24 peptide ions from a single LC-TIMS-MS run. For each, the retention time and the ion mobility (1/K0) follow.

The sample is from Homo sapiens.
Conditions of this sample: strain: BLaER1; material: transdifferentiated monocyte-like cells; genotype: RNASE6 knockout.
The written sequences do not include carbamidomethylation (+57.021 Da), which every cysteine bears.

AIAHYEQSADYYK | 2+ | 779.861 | 22.5 min | 1.022
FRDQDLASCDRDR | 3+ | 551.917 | 10.8 min | 0.845
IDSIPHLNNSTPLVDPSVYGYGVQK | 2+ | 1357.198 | 73.9 min | 1.345
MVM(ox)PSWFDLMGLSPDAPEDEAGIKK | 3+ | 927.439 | 87.0 min | 0.996
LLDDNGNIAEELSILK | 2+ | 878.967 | 85.9 min | 1.102
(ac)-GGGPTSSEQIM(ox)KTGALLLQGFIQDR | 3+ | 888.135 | 91.1 min | 0.974
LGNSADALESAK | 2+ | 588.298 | 19.0 min | 0.909
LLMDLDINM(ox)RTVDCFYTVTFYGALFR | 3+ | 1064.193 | 89.7 min | 1.054
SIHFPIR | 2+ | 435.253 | 30.7 min | 0.810
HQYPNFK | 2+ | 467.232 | 9.5 min | 0.840
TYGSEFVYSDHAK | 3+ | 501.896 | 28.4 min | 0.802
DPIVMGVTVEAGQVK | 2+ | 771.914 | 65.0 min | 1.086
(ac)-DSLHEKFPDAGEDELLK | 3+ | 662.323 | 57.6 min | 0.859
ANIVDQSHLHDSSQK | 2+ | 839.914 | 10.5 min | 1.080
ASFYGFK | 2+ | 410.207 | 37.4 min | 0.729
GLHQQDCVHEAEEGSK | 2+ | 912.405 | 7.4 min | 1.075
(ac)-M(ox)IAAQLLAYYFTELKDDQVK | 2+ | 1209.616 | 95.3 min | 1.417
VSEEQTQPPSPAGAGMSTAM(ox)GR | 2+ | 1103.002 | 30.1 min | 1.201
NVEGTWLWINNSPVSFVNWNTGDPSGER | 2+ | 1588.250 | 91.3 min | 1.421
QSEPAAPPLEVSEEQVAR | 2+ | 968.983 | 49.7 min | 1.086
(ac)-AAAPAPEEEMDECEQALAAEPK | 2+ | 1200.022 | 64.6 min | 1.230
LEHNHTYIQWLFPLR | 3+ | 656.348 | 76.1 min | 0.841
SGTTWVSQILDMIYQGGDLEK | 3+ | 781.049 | 95.3 min | 0.969
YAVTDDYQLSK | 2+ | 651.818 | 36.6 min | 0.933